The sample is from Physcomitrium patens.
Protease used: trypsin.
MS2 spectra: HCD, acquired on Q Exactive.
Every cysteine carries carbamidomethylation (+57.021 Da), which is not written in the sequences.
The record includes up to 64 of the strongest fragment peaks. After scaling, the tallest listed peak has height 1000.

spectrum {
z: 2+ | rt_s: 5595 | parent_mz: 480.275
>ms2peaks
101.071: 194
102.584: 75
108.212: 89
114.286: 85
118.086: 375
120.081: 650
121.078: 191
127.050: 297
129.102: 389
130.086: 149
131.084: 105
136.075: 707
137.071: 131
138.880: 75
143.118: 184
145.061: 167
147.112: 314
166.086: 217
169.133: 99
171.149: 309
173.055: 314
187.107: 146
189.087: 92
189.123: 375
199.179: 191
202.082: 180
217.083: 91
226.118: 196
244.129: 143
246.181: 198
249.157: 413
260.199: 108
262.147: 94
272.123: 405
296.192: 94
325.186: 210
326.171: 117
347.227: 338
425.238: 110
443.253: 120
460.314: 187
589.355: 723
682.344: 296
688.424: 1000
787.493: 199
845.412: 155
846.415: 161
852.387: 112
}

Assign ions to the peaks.
147.112 y1, 246.181 y2, 347.227 y3, 460.314 y4, 589.355 y5, 688.424 y6, 787.493 y7, 173.055 b2, 272.123 b3, 129.102 y1-H2O, 130.086 y1-NH3, 443.253 y8-NH3(2+), 145.061 a2, 244.129 a3

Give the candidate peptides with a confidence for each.
GDVVEITVK (0.99)

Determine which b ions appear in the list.
b2 and b3.

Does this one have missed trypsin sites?
No missed cleavages.

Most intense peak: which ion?
You are looking at y6 at m/z 688.424, which corresponds to the last 6 residues (VEITVK), charge 1+.

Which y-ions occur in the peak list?
y1, y2, y3, y4, y5, y6 and y7.